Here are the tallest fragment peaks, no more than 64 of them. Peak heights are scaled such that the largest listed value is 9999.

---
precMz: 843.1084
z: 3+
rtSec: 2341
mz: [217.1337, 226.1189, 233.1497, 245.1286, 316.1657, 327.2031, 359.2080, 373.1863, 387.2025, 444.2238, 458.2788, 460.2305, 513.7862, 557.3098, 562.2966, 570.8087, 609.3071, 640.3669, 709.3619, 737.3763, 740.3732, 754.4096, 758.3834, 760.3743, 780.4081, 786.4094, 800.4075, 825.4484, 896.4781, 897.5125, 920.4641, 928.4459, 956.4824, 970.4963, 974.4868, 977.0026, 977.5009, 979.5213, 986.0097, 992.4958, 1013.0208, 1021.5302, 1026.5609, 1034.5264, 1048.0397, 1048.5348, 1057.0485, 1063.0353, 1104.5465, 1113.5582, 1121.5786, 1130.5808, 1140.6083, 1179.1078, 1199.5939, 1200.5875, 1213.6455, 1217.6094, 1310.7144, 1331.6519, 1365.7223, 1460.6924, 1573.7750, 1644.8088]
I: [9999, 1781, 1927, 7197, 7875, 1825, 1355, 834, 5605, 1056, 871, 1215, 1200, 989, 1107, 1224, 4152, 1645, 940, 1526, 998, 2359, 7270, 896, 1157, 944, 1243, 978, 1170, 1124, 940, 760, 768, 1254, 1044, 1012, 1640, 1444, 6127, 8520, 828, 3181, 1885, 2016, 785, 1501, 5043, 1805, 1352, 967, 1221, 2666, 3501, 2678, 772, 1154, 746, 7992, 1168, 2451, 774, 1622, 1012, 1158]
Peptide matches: {"GIPFAAPTKALENPQPHPGWQGTL": "99%"}
Intensity explained: 74% | Protein match: Bile salt-activated lipase (CEL, P19835) | Protein positions: 52-75 | Protein's organism: Homo sapiens | Precursor neutral mass: 2526.303 Da
Matched peaks: {"217.13": "internal-PF-CO", "226.12": "internal-PQ", "233.15": "y2", "245.13": "internal-PF", "316.17": "internal-PFA", "327.20": "internal-PTK", "387.20": "internal-PFAA", "460.23": "internal-PQPH", "557.31": "b6", "609.31": "y11++", "640.37": "internal-PTKALE", "740.37": "y7-H2O", "758.38": "y7", "786.41": "y22+++", "974.49": "y9-H2O", "977.00": "y18-H2O++", "977.50": "y18-NH3++", "986.01": "y18++", "992.50": "y9", "1013.02": "y19-NH3++", "1021.53": "y19++", "1048.04": "y20-H2O++", "1048.53": "y20-NH3++", "1057.05": "y20++", "1121.58": "y21-H2O++", "1130.58": "y21++", "1179.11": "y22++", "1199.59": "y11-H2O", "1200.59": "y11-NH3", "1217.61": "y11", "1310.71": "b13", "1331.65": "y12", "1460.69": "y13", "1573.78": "y14", "1644.81": "y15"}

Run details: Sample source (organism): Homo sapiens. Conditions of this sample: material: breast milk. Fragmented using HCD.